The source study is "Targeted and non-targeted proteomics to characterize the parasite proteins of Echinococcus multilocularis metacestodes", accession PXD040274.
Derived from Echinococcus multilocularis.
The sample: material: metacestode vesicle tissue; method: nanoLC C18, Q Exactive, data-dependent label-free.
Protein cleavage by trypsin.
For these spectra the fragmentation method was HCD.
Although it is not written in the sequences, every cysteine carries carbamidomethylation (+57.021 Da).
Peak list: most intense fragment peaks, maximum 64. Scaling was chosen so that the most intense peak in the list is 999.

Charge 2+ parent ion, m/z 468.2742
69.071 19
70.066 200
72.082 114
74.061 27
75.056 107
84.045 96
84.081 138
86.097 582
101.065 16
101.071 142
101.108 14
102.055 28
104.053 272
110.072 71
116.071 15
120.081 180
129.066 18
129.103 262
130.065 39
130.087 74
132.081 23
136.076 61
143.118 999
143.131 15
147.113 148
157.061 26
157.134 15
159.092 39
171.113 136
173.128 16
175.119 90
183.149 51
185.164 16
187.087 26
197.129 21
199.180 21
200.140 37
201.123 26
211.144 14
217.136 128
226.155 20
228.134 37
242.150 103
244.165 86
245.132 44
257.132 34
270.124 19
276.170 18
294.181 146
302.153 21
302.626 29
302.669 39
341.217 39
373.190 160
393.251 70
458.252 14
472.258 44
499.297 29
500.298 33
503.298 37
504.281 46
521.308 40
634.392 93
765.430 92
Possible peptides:
* GIMLQVFK [0.99]
PTMs: none; Monoisotopic mass: 934.5310 Da; Error: +3.0 ppm; Share of listed intensity explained: 77%; Backbone bonds with an ion: 6 of 7; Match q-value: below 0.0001; From protein: Cyclin dependent kinase 10 (EmuJ_000724700, A0A068YBL3); Location: 139-146; Protein's organism: Echinococcus multilocularis; Residues whose order the peaks leave open: G1-I2
Labelled peaks:
72.082 imm. V
84.045 imm. Q-NH3
84.081 imm. K-NH3
86.097 imm. L/I
101.071 imm. Q
101.108 imm. K
104.053 imm. M
120.081 imm. F
129.103 y(1)-H2O
130.087 y(1)-NH3
143.118 a(2)
147.113 y(1)
171.113 b(2)
200.140 int QV-CO
217.136 int IM-CO
228.134 int QV
242.150 int LQ
245.132 int IM
276.170 y(2)-H2O
294.181 y(2)
302.153 b(3)
341.217 int LQV
373.190 int MLQ
393.251 y(3)
472.258 int MLQV
503.298 y(4)-H2O
504.281 y(4)-NH3
521.308 y(4)
634.392 y(5)
765.430 y(6)